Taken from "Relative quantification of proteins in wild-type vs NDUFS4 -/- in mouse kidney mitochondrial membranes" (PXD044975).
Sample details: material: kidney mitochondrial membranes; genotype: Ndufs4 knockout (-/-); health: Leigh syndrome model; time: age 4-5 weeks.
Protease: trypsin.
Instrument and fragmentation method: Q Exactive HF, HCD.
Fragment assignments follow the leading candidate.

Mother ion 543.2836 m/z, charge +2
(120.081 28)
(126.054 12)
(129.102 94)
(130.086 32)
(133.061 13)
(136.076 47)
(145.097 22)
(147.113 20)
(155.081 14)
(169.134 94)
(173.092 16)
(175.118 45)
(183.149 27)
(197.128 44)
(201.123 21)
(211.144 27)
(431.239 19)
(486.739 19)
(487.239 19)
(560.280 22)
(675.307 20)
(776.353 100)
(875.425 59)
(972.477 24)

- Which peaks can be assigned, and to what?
  175.118 y1, 431.239 y4, 560.280 y5, 675.307 y6, 776.353 y7, 875.425 y8, 972.477 y9, 486.739 y9^2, 211.144 b2, 183.149 a2, 169.134 internal PV-28, 197.128 internal PV, 201.123 internal VT, 487.239 y9^2+i

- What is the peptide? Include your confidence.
  IPVTDEAGQR
Probability: 0.99

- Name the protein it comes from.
  Sideroflexin-3 (Sfxn3, Q91V61), residues 204 to 213.